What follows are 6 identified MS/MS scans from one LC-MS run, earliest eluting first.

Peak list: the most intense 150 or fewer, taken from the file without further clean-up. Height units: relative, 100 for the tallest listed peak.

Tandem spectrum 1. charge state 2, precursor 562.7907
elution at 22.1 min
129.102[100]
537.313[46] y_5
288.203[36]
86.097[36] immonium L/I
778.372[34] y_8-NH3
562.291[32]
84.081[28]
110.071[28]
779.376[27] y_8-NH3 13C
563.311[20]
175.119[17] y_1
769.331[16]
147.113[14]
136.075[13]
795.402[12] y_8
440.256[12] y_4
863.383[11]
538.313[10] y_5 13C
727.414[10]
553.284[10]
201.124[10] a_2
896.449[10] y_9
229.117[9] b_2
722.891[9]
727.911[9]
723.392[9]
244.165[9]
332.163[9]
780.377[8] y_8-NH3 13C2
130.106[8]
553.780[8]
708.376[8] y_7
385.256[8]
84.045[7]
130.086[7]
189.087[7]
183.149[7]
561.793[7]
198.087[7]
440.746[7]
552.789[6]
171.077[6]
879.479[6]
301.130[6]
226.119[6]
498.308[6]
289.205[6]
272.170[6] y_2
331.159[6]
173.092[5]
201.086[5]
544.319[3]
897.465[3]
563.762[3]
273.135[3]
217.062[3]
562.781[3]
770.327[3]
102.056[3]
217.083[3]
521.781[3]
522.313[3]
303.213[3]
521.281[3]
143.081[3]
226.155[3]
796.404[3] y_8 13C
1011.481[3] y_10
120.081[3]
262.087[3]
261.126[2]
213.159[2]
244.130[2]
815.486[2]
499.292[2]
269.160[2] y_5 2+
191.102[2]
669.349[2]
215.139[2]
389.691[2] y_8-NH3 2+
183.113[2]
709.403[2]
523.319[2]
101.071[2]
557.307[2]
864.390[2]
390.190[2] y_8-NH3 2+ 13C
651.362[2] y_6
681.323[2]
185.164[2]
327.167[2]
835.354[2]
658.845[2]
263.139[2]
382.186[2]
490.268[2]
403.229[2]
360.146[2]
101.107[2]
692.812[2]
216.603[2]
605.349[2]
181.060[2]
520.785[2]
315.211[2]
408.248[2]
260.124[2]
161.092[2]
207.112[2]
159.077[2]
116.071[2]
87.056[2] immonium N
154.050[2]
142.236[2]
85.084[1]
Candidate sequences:
1. LDTSGNPPAPR	0.99
Formula: C47H77N15O17
Calculated monoisotopic mass: 1123.5622 Da
Mass error: +4.1 ppm
Explained intensity: 29%
Backbone bonds with an ion: 9 of 10
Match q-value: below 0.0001

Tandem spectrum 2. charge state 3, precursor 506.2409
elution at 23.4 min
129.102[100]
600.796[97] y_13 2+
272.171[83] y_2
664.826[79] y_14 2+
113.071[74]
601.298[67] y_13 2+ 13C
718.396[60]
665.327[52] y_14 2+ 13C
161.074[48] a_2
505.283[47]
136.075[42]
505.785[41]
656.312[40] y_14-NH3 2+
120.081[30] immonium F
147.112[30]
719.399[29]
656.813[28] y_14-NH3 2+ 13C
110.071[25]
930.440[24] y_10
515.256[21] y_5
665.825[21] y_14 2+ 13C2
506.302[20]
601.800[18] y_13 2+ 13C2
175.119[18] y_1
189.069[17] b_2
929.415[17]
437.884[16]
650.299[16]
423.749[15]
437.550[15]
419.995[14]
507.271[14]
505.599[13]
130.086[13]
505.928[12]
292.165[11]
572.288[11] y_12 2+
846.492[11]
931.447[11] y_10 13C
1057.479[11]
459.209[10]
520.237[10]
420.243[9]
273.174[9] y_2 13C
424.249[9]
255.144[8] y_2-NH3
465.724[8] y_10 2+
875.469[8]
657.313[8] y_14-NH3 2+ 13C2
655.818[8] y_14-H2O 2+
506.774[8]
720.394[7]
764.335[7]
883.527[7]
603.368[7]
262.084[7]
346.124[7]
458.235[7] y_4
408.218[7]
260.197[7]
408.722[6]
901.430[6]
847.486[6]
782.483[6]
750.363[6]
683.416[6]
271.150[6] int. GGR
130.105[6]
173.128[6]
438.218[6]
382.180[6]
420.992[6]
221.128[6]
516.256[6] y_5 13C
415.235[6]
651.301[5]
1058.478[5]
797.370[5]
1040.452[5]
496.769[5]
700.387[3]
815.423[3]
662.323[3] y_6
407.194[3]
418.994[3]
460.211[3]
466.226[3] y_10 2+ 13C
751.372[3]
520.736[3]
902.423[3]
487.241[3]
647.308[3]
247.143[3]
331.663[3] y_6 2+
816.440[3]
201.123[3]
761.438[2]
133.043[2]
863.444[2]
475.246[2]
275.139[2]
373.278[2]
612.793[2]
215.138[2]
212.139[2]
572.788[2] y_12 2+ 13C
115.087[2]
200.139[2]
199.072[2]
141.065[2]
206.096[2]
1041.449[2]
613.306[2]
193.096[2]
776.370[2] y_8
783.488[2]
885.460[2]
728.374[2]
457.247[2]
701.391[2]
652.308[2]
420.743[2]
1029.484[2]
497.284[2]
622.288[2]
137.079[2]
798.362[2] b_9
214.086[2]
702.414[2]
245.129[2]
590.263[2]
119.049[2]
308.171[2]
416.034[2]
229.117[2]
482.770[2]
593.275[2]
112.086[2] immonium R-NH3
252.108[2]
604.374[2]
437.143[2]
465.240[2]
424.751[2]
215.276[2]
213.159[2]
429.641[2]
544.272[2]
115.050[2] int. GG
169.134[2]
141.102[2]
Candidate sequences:
1. GMQGGRPGGGFGGEPR	0.99
Formula: C62H97N23O20S
Calculated monoisotopic mass: 1515.7001 Da
Mass error: +0.5 ppm
Explained intensity: 43%
Backbone bonds with an ion: 11 of 15
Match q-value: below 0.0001
Probably co-isolated: YKDTELIK [z=2] - y_1 147.112, y_2 260.197, b_2 292.165, y_3 373.278, b_3 407.194, y_5 603.368, y_6 718.396, b_6 750.363, y_7 846.492, b_7 863.444

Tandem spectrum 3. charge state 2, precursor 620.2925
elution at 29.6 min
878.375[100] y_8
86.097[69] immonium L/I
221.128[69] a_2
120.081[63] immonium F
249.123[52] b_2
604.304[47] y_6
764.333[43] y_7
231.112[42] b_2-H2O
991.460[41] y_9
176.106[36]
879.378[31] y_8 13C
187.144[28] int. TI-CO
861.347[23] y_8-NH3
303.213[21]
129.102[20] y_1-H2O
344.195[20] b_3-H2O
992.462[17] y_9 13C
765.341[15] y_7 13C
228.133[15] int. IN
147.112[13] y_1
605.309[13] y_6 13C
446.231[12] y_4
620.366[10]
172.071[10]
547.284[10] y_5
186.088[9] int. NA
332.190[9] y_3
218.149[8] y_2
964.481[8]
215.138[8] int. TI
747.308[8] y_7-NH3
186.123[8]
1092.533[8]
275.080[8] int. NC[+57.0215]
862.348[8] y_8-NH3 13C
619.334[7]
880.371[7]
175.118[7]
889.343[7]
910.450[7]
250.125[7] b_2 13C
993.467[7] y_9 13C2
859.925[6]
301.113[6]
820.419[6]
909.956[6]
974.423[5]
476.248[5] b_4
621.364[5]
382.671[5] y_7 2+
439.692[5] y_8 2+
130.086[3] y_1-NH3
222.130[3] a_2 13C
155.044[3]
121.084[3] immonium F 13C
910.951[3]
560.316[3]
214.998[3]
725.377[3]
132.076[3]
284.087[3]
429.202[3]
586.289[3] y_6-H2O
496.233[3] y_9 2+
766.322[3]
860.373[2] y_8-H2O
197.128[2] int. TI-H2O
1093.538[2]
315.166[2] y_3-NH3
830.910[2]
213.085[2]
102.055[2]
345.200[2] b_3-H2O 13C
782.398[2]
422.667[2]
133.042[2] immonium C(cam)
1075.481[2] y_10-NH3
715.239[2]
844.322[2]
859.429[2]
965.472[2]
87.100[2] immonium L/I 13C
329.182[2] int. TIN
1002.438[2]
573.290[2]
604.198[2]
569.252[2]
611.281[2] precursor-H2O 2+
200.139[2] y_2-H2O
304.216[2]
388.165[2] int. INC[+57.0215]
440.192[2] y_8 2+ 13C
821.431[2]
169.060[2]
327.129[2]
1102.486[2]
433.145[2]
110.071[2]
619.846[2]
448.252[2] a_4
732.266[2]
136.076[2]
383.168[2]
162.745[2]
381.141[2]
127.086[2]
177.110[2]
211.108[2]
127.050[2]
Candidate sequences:
1. FTINC[+57.0215]GTNNAK	0.99
Formula: C51H82N16O18S
Calculated monoisotopic mass: 1238.5714 Da
Mass error: -0.7 ppm
Explained intensity: 77%
Backbone bonds with an ion: 9 of 10
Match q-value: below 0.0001

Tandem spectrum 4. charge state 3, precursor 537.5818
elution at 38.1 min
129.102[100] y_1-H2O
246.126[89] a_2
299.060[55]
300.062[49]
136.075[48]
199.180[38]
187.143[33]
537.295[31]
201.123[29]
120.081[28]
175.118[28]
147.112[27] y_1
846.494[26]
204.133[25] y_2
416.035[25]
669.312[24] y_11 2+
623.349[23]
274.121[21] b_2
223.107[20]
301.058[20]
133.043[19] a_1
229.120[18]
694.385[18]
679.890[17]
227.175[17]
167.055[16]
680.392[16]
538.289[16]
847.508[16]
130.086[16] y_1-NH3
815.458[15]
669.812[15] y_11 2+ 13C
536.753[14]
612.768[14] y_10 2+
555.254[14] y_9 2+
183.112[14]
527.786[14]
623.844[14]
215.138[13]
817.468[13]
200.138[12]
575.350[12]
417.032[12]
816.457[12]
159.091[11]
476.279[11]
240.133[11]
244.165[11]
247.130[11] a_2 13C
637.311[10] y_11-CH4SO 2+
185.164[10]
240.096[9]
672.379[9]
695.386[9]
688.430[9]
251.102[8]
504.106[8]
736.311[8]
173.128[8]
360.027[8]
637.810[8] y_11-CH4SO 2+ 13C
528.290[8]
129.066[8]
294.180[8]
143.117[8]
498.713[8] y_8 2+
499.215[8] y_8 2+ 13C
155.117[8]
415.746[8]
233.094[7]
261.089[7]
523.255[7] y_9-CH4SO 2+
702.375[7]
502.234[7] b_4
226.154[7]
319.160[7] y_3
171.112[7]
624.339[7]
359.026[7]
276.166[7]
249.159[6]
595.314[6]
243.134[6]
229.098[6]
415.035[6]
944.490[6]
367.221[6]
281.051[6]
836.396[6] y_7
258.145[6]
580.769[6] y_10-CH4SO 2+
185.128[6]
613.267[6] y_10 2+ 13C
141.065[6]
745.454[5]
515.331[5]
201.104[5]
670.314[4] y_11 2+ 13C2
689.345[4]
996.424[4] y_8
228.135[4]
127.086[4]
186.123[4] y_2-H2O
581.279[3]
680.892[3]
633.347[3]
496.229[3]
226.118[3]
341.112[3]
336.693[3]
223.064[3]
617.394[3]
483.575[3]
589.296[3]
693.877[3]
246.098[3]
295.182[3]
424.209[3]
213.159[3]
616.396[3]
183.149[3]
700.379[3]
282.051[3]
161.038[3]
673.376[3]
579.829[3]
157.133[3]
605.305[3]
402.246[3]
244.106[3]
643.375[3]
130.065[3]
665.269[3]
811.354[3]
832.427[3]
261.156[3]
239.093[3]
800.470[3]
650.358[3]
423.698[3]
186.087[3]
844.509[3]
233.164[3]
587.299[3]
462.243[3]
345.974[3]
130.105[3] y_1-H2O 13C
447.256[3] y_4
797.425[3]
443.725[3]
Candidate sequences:
1. C[+57.0215]IIDIC[+57.0215]M[+15.9949]NQKDGK	0.99
Formula: C64H111N19O23S3
Calculated monoisotopic mass: 1609.7262 Da
Mass error: -1.7 ppm
Explained intensity: 28%
Backbone bonds with an ion: 9 of 12
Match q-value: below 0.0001

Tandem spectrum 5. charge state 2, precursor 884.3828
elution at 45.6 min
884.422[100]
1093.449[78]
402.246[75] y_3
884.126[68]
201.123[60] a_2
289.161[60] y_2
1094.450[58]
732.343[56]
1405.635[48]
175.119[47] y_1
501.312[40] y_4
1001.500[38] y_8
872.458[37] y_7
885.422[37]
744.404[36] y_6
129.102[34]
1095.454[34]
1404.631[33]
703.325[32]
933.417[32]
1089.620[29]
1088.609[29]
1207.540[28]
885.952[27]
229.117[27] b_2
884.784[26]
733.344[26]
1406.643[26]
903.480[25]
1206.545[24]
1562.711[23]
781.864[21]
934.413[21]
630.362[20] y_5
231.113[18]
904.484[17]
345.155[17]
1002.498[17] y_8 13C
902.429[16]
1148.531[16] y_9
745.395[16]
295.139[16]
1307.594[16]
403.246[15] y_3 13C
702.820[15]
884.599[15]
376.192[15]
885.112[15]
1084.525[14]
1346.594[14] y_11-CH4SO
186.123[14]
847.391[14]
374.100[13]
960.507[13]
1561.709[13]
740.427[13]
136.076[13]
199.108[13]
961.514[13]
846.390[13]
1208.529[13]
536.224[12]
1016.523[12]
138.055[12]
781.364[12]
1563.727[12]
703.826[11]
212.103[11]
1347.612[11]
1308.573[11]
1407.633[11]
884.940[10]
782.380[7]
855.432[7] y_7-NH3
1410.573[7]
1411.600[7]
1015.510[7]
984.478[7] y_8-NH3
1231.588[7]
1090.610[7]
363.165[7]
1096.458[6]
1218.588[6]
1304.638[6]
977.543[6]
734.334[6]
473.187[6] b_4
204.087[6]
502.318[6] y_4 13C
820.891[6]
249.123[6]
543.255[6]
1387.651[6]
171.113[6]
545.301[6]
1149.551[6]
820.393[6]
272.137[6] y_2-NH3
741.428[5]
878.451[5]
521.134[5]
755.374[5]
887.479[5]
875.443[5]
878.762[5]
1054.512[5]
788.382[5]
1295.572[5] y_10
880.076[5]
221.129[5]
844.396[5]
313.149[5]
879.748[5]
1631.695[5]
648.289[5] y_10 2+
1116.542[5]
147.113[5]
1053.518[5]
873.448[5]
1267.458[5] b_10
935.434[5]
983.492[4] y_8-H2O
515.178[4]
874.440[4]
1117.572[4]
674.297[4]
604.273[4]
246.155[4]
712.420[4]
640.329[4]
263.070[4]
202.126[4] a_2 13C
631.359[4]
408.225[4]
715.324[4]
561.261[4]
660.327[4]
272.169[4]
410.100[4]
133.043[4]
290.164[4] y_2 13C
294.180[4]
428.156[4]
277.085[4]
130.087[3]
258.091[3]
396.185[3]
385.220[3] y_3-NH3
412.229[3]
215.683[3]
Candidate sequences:
1. DLEDM[+15.9949]M[+15.9949]EQNEVLNR	0.99
Formula: C69H114N20O30S2
Calculated monoisotopic mass: 1766.7451 Da
Mass error: +3.4 ppm
Explained intensity: 25%
Backbone bonds with an ion: 11 of 13
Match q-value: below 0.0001
Probably co-isolated: RLIEEVYGKPC[+57.0215]STTLNQDEAVAR [z=3] - y_2 246.155, y_5 545.301, y_6 660.327, b_6 740.427, y_8 902.429, b_8 960.507, y_9 1015.510, b_9 1088.609, y_12 1304.638

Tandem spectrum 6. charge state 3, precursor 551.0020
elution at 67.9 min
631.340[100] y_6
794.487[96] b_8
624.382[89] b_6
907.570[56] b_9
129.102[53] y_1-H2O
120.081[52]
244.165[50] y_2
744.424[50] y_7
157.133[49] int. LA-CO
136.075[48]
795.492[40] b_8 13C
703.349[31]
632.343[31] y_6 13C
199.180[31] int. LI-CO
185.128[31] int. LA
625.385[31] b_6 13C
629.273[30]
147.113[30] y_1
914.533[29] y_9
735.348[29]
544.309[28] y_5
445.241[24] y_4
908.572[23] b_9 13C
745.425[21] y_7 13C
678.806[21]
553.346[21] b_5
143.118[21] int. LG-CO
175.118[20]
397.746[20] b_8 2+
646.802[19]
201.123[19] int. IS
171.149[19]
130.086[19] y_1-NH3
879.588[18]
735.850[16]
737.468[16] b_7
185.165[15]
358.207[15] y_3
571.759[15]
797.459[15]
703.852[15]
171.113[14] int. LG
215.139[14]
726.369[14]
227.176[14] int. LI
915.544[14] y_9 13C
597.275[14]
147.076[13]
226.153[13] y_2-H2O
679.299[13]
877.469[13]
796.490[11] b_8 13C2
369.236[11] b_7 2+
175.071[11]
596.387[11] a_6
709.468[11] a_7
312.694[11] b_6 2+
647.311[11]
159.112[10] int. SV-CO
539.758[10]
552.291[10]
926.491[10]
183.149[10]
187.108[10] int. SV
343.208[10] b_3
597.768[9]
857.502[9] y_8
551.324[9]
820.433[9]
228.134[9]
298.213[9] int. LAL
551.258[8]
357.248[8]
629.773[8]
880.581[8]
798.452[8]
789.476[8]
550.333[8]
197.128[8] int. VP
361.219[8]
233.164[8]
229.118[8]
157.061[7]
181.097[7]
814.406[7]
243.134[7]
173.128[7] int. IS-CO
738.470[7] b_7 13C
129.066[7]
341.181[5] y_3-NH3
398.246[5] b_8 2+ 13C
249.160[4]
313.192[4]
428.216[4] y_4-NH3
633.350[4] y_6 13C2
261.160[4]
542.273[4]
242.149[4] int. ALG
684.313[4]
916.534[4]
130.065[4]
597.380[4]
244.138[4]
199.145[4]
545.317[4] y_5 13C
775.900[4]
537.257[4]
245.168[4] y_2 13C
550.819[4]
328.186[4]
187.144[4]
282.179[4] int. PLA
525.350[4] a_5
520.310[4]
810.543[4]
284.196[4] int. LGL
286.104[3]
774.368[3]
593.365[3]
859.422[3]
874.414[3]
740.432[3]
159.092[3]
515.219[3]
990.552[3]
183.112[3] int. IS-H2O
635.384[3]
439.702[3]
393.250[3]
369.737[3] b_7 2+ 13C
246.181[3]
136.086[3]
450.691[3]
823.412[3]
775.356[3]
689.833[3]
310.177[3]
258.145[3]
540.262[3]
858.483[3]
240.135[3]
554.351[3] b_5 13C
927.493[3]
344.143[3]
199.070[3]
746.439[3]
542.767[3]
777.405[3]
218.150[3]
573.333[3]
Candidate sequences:
1. RSVPLALGLISVSNPK	0.99
Formula: C74H131N21O21
Calculated monoisotopic mass: 1649.9828 Da
Mass error: +0.8 ppm
Explained intensity: 60%
Backbone bonds with an ion: 12 of 15
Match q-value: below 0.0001

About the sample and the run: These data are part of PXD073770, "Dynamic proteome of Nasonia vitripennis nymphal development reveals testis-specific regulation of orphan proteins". The sample is from Nasonia vitripennis. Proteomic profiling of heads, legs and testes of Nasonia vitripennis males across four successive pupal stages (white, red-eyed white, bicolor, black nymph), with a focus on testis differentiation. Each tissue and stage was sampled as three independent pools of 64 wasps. Proteolysis was carried out with trypsin. Tandem mass spectra were obtained on Q Exactive HF.